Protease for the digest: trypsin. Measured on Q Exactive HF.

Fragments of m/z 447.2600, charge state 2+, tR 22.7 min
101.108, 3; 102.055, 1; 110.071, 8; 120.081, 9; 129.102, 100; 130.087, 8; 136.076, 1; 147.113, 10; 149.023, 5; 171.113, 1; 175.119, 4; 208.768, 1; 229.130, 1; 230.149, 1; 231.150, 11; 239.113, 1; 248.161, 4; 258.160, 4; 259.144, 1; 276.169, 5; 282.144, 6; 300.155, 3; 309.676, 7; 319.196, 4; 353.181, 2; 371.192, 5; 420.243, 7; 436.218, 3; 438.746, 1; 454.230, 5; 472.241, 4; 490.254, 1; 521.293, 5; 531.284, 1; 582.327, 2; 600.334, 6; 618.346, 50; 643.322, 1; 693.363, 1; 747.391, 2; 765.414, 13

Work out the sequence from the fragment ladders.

Precursor m/z = 447.2600, charge = 2+, neutral mass = 892.505 Da.

For the y series, read from the C-terminus and start from water plus a proton (19.018):
y1 147.113: +128.095 = K
y2 248.161: +101.048 = T
y3 319.196: +71.035 = A
y4 420.243: +101.047 = T
y5 521.293: +101.050 = T
y6 618.346: +97.053 = P
y7 765.414: +147.068 = F
Last y ion to whole peptide (MH+): 128.10 = K

This spectrum was matched to KFPTTATK, which has a computed mass of 892.502 Da.

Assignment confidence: very strong, 99%
Ions assigned:
| m/z | ion |
|---|---|
| 147.113 | y1 |
| 248.161 | y2 |
| 319.196 | y3 |
| 420.243 | y4 |
| 521.293 | y5 |
| 618.346 | y6 |
| 309.676 | y6++ |
| 765.414 | y7 |
| 276.169 | b2 |
| 129.102 | y1-H2O |
| 130.087 | y1-NH3 |
| 230.149 | y2-H2O |
| 600.334 | y6-H2O |
| 258.160 | b2-H2O |
| 259.144 | b2-NH3 |
| 229.130 | b4-NH3++ |
| 101.108 | a1 |
| 438.746 | prec-NH3++ |
| 282.144 | internal-PTT-H2O |
| 300.155 | internal-PTT |
| 371.192 | internal-PTTA |
| 472.241 | internal-PTTAT |
| 120.081 | imm F |